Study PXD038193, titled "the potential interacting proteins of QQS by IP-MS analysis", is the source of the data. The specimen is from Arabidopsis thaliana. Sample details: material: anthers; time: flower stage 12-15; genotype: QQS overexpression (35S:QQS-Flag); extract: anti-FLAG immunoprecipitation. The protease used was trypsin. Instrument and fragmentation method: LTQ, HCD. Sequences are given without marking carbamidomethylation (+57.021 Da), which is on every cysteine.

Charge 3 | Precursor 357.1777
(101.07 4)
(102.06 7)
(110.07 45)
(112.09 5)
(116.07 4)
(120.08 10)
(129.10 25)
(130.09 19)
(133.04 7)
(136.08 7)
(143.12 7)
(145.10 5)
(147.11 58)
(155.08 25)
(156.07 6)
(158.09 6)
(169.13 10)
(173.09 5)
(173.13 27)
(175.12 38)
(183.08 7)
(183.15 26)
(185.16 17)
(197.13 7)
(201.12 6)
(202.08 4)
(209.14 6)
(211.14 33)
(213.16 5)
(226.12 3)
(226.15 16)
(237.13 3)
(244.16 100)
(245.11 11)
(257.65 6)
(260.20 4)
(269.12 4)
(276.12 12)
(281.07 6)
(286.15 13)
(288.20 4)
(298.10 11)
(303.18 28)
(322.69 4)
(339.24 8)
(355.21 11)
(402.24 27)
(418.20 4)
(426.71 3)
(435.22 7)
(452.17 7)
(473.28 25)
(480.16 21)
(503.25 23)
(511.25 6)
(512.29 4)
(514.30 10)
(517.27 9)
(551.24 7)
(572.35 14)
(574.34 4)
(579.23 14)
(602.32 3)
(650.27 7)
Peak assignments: {"175.12": "y1", "303.18": "y2", "402.24": "y3", "473.28": "y4", "572.35": "y5", "355.21": "y6++", "435.22": "y7++", "158.09": "y1-NH3", "286.15": "y2-NH3", "426.71": "y7-NH3++", "183.08": "b2-H2O", "480.16": "b4-H2O", "579.23": "b5-H2O", "650.27": "b6-H2O", "102.06": "a1", "173.09": "a2", "101.07": "imm Q", "110.07": "imm H", "112.09": "imm R-NH3", "133.04": "imm C(cam)"}
Candidate peptides: {"EACHVAVQR": "99%"}
Theoretical neutral mass: 1068.5135 Da | Mass error: -2.0 ppm | Share of listed intensity explained: 34% | Backbone bonds with an ion: 7 of 8 | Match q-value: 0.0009 | Residues whose order the peaks leave open: E1-A2